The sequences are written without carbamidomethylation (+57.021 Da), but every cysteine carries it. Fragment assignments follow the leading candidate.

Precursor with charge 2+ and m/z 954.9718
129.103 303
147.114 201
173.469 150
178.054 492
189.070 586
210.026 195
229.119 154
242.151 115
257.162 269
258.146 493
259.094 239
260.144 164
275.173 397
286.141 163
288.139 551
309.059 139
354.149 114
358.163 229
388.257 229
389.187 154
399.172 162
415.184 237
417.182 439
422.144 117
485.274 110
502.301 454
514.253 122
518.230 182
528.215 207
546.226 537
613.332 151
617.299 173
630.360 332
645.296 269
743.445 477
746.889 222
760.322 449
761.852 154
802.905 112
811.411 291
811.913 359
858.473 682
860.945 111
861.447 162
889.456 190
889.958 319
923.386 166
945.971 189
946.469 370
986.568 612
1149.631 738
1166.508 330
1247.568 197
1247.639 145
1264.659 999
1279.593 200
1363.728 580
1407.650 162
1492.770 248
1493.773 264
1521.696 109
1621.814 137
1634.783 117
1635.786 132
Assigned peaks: 1264.659 = y10, 1149.631 = y9, 858.473 = y7, 986.568 = y8, 189.070 = b2, 1363.728 = y11, 288.139 = b3, 546.226 = b5, 258.146 = y2-NH3, 743.445 = y6, 502.301 = y4, 760.322 = b7, 417.182 = b4, 275.173 = y2, 946.469 = precursor-NH3++, 811.913 = y13++ isotope, 630.360 = y5, 1166.508 = b10, 889.958 = y15++ isotope, 129.103 = y1-H2O, 811.411 = y13++, 645.296 = b6, 257.162 = y2-H2O, 1493.773 = y12 isotope, 1492.770 = y12, 259.094 = internal EE, 415.184 = internal GVEE, 388.257 = y3, 358.163 = internal VEE, 746.889 = y12++, 528.215 = b5-H2O, 147.114 = y1, 1279.593 = b11, 889.456 = y15++, 945.971 = precursor-H2O++, 518.230 = a5, 617.299 = a6, 923.386 = b8, 260.144 = a3, 286.141 = internal GVE, 1407.650 = b12, 399.172 = b4-H2O, 861.447 = y14++ isotope, 229.119 = internal VE, 389.187 = a4, 613.332 = y5-NH3, 1247.639 = y10-NH3, 1621.814 = y13, 1635.786 = b14 isotope, 1634.783 = b14, 242.151 = internal IQ, 802.905 = y13-NH3++, 860.945 = y14++, 485.274 = y4-NH3, 1521.696 = b13
Suggested sequence: MGVEEVDYKDIQNLQK (0.99)
Molecular formula: C82H133N21O29S
Monoisotopic mass: 1907.9299 Da
Error: -0.4 ppm
Intensity explained: 91%
Bond coverage: 15 of 15
Protein's organism: Kuenenia stuttgartiensis
Observed mass: 1907.929 Da
Stretches of unproven order: none

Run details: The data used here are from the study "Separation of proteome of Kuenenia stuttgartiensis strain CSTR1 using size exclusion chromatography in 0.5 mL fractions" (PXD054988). Biological source: Candidatus Kuenenia stuttgartensis. The protease here was trypsin. Run on Orbitrap Fusion, fragmented with HCD.